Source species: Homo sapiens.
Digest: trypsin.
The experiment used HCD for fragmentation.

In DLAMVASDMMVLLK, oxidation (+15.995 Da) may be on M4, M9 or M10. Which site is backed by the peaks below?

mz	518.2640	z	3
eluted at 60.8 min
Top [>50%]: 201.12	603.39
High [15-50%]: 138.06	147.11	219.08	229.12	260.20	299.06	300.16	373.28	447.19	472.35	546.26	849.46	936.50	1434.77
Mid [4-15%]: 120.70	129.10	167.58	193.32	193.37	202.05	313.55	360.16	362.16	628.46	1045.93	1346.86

ion(s): b4 at 447.19, b5 at 546.26 and y8 at 936.50 | fits: M4 | does not fit: M9. For b4 at 447.19, b5 at 546.26 and y5 at 603.39, M4 gives a match and placement on M10 gives none. M4 is the modified position, so the peptide reads DLAM(+15.99)VASDMMVLLK.

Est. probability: 99%
Peak annotations: 129.10 -> y1-H2O, 147.11 -> y1, 201.12 -> a2, 219.08 -> int AM(+15.99), 229.12 -> b2, 260.20 -> y2, 300.16 -> b3, 362.16 -> int MMV, 373.28 -> y3, 447.19 -> b4, 472.35 -> y4, 546.26 -> b5, 603.39 -> y5, 849.46 -> y7, 936.50 -> y8